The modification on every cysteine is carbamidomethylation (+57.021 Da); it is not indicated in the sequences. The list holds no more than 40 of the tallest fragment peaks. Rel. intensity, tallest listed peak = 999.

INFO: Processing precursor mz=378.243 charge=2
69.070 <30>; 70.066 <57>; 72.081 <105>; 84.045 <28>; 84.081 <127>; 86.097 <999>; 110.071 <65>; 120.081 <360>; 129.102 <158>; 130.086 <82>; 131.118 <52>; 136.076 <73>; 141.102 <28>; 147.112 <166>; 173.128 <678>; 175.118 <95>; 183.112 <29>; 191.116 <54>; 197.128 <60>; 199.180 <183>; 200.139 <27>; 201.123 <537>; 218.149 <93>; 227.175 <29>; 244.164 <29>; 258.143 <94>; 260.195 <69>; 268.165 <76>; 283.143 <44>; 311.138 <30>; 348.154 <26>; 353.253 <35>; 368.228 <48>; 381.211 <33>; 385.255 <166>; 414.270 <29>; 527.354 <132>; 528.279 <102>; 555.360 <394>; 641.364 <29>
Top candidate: SLGLPIR
Reliability: 0.80
Lower-ranked matches: SLGLPLR, probability 0.05; none of these, probability 0.15
I/L variants: identical fragment masses.
Neutral mass: 754.471 Da
Fragment ions for the leading candidate:
y1: 175.118
y3: 385.255
y5: 555.360
b2: 201.123
b3: 258.143
y3-NH3: 368.228
b2-H2O: 183.112
a2: 173.128
int(GLP): 268.165
imm(P): 70.066
imm(L/I): 86.097

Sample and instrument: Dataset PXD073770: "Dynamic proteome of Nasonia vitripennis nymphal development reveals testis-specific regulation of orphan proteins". The sample is from Nasonia vitripennis. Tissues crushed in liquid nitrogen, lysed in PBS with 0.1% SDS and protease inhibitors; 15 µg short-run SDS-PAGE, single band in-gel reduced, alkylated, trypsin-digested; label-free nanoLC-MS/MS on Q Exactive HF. The digest was prepared with trypsin. The experiment used Q Exactive HF as its mass spectrometer.